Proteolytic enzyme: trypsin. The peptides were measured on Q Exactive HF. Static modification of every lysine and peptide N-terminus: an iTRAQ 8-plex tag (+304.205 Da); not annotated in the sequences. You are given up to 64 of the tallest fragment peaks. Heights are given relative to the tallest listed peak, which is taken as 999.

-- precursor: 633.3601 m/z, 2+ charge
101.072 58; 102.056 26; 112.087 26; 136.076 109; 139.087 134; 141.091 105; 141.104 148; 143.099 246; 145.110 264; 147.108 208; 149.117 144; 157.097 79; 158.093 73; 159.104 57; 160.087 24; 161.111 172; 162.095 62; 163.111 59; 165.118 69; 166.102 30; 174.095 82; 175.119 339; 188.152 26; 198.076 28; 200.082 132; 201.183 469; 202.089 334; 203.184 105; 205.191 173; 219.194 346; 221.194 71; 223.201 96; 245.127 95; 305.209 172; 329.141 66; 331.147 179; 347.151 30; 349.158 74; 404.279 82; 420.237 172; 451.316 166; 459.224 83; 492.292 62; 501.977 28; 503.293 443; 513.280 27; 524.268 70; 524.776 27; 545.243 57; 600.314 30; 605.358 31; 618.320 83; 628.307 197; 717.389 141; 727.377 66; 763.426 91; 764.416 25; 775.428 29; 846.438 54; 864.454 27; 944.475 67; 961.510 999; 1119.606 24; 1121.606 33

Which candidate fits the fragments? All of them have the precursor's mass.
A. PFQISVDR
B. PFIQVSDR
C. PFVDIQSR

C, i.e. PFVDIQSR. Matched fragment ions of the b and y series: 3 for A, 3 for B and 6 for C.

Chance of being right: 98%
Marked peaks:
  503.293 y4
  175.119 y1
  717.389 y6
  245.127 y2-NH3
  763.426 b4
  618.320 y5
  158.093 y1-NH3
  101.072 immonium Q
  846.438 y7-H2O
  600.314 y5-H2O
  864.454 y7
  112.087 immonium R-NH3